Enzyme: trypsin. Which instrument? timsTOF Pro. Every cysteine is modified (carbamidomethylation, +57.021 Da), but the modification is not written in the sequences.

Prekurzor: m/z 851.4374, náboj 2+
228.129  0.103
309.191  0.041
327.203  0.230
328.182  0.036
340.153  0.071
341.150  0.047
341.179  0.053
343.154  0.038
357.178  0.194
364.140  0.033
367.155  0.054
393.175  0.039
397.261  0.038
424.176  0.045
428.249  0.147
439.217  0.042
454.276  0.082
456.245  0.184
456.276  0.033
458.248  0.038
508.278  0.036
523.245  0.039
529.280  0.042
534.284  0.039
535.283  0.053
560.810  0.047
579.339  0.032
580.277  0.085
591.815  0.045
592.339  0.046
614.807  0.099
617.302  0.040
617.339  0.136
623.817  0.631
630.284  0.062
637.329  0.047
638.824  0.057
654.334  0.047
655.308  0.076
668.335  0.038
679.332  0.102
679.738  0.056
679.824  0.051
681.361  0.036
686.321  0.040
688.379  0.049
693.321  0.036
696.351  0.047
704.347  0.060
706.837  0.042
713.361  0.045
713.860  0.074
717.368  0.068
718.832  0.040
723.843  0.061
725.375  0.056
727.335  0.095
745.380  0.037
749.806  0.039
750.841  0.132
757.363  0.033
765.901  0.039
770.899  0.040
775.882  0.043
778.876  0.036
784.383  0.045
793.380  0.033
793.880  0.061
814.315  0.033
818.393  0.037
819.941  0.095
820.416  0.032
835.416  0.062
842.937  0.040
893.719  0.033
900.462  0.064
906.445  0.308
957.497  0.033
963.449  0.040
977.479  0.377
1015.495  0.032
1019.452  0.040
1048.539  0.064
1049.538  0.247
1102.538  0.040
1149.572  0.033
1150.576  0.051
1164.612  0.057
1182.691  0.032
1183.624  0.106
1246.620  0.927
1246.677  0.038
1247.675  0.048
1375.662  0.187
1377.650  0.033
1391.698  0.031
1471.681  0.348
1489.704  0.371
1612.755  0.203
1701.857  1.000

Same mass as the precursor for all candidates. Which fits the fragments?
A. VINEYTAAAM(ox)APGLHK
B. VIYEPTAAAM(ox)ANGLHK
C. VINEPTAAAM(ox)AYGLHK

C; VINEPTAAAM(ox)AYGLHK. A count of matched b and y ions gives 8 for A, 3 for B and 17 for C.

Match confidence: confident, 99%
Peak annotations: 309.191 b3-H2O, 327.203 b3, 341.179 internal PTAA, 357.178 internal INE, 397.261 y3, 428.249 a4, 439.217 b4-NH3, 454.276 y4, 456.245 b4, 535.283 b5-H2O, 591.815 y12-CH4SO++, 614.807 y12-H2O++, 617.339 y5, 623.817 y12++, 637.329 b6-NH3, 654.334 b6, 679.332 y13-H2O++, 679.824 y13-NH3++, 688.379 y6, 725.375 b7, 793.380 y15-NH3++, 793.880 y15-NH3++ isotope, 818.393 y7-NH3, 835.416 y7, 842.937 precursor-NH3++, 906.445 y8, 977.479 y9, 1048.539 y10, 1149.572 y11, 1246.620 y12, 1375.662 y13, 1471.681 y14-H2O, 1489.704 y14, 1701.857 precursor